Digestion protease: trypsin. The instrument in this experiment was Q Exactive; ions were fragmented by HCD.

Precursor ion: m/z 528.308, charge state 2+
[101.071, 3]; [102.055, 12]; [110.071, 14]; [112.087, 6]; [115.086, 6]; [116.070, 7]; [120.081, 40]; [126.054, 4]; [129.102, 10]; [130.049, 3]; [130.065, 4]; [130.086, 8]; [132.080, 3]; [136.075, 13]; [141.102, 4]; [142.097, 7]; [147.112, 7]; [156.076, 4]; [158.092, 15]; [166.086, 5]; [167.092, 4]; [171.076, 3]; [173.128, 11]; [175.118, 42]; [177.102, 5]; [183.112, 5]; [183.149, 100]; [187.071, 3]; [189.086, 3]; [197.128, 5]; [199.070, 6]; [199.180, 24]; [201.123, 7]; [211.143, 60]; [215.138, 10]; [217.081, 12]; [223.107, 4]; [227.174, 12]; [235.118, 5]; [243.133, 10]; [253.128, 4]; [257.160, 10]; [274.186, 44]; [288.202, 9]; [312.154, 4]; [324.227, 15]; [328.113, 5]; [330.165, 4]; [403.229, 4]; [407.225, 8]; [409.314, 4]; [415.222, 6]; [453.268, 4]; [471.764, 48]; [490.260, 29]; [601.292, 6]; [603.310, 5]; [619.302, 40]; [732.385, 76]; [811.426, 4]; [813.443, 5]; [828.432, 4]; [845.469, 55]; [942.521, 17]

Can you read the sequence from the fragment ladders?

Precursor (2+) at m/z 528.308: neutral mass 1054.601 Da.

y series, read from the C-terminus, beginning at water plus a proton (19.018):
y1 175.118: +156.100 = R
y2 274.186: +99.068 = V
y3 403.229: +129.043 = E
y4 490.260: +87.031 = S
y5 619.302: +129.042 = E
y6 732.385: +113.083 = L/I
y7 845.469: +113.084 = L/I
y8 942.521: +97.052 = P
From the last y ion to the intact peptide (MH+): 113.09 = L/I

b series, N-terminal end first, starting from the mass of a proton (1.007):
b2 211.143: +210.136 = a mass that would fit L/I + P
b3 324.227: +113.084 = L/I

The peptide that matches is LPLLESEVR, with a calculated mass of 1054.602 Da. The ladders do not distinguish L from I.

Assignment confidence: 0.99
Interpreted peaks: 183.149 [a2]; 732.385 [y6]; 211.143 [b2]; 845.469 [y7]; 471.764 [y8++]; 274.186 [y2]; 175.118 [y1]; 619.302 [y5]; 490.260 [y4]; 199.180 [int LL-CO]; 942.521 [y8]; 324.227 [b3]; 158.092 [y1-NH3]; 102.055 [E immonium]; 227.174 [int LL]; 217.081 [int ES]; 215.138 [int LE-CO]; 243.133 [int LE]; 257.160 [y2-NH3]; 199.070 [int ES-H2O]; 112.087 [R-NH3 immonium]; 601.292 [y5-H2O]; 330.165 [int LES]; 403.229 [y3]; 453.268 [int PLLE]; 312.154 [int LES-H2O]; 189.086 [int ES-CO]